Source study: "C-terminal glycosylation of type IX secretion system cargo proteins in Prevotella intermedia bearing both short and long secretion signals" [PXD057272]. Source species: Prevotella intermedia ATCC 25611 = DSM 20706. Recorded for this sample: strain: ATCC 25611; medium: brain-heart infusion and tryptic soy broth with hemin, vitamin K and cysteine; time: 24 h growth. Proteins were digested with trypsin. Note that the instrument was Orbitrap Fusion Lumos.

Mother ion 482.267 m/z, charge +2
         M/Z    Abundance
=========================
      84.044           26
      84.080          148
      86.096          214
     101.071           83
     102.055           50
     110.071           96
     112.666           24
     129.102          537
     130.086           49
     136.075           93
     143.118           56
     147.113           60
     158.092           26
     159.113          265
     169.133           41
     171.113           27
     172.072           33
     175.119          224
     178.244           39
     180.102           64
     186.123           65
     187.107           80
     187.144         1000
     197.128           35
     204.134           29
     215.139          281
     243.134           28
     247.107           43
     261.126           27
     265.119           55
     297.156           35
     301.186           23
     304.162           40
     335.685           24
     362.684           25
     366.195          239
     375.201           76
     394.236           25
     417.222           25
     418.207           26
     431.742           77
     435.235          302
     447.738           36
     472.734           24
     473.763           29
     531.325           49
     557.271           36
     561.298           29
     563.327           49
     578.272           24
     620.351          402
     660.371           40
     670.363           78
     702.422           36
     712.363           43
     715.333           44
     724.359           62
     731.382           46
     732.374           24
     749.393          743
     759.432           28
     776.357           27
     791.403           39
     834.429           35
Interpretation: TLEGKPYR
Assignment confidence: 0.99
Elemental formula: C43H70N12O13
Calculated mass: 962.5185 Da
Cleavages seen: 6 of 7
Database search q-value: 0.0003
Neutral mass: 962.519 Da
Assigned peaks:
mz,ion
175.119,y1 +R
435.235,y3 +PY
563.327,y4 +K
620.351,y5 +G
749.393,y6 +E
375.201,y6^2
431.742,y7^2 +L
215.139,b2 +TL
158.092,y1-NH3
417.222,y3-H2O
418.207,y3-NH3
731.382,y6-H2O
366.195,y6-H2O^2
197.128,b2-H2O
187.144,a2
186.123,int(GK)
243.134,int(LE)
84.044,imm(E-H2O)
84.080,imm(K-NH3)
86.096,imm(L/I)
102.055,imm(E)
136.075,imm(Y)